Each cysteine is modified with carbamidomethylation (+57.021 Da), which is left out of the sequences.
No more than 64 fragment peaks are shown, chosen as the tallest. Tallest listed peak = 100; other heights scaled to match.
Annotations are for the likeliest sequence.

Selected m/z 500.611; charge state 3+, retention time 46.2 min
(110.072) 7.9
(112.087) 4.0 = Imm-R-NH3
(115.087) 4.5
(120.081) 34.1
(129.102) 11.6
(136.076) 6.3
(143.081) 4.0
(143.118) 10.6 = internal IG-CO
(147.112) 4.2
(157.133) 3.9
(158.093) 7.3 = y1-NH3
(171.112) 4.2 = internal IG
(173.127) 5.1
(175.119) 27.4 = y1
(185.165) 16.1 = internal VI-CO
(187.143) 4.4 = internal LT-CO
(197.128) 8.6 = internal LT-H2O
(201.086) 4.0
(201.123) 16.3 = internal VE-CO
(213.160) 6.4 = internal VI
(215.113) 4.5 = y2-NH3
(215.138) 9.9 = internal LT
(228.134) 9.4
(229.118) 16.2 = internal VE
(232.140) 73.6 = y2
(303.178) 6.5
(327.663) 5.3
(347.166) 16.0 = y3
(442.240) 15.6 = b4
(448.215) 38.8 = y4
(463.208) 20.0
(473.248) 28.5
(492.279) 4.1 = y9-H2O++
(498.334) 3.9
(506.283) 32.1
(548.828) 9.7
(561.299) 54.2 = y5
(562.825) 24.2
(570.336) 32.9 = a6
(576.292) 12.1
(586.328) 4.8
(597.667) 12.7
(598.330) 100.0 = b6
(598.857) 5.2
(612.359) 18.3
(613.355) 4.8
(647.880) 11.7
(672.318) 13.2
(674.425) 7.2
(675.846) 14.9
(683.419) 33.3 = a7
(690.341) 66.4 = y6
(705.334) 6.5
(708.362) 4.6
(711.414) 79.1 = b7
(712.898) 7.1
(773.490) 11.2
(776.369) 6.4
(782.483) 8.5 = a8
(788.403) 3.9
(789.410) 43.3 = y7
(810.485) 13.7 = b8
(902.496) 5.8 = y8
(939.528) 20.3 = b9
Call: RIGDGVIVELTDGR - 0.99
Modified residues: none | Formula: C63H110N20O22 | Calculated monoisotopic mass: 1498.8104 Da | Share of listed intensity explained: 67% | Bond coverage: 9 of 13 | Precursor neutral mass: 1498.811 Da

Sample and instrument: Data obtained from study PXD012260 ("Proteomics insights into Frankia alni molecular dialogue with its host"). The biological material was derived from Frankia alni ACN14a. The protease used was trypsin. Data were collected on Q Exactive.